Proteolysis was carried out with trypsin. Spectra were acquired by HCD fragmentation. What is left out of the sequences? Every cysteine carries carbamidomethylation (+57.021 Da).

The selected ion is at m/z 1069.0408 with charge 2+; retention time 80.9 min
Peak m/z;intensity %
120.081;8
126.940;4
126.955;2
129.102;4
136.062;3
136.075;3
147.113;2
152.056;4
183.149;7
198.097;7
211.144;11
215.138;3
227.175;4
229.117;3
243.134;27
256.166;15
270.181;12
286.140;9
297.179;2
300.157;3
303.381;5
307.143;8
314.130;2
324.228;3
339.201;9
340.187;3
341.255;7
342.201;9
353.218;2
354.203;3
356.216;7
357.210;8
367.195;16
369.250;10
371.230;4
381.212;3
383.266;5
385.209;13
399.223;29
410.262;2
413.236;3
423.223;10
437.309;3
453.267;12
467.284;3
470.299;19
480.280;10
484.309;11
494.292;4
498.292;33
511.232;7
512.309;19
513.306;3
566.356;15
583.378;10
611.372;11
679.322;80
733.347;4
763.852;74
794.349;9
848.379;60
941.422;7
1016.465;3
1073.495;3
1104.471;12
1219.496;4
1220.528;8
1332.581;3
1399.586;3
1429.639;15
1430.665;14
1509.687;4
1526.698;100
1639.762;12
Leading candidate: LEVGVLPPLDYFDPAGFCK 0.99
Modifications: only the fixed ones
Theoretical neutral mass: 2136.0602 Da
Precursor mass error: +3.2 ppm
Backbone bonds with an ion: 15 of 18
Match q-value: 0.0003
Neutral mass: 2136.067 Da
Marked peaks: 147.113 -> y1; 307.143 -> y2; 511.232 -> y4; 679.322 -> y6; 794.349 -> y7; 941.422 -> y8; 1104.471 -> y9; 1219.496 -> y10; 1332.581 -> y11; 1429.639 -> y12; 1526.698 -> y13; 763.852 -> y13(2+); 243.134 -> b2; 342.201 -> b3; 399.223 -> b4; 498.292 -> b5; 611.372 -> b6; 129.102 -> y1-18; 381.212 -> b4-18; 480.280 -> b5-18; 215.138 -> a2; 371.230 -> a4; 470.299 -> a5; 583.378 -> a6; 183.149 -> internal LP-28; 211.144 -> internal LP; 229.117 -> internal EV; 256.166 -> internal VGV; 270.181 -> internal GVL; 286.140 -> internal EVG; 369.250 -> internal VGVL; 385.209 -> internal EVGV; 423.223 -> internal PPLD; 120.081 -> F immonium; 136.075 -> Y immonium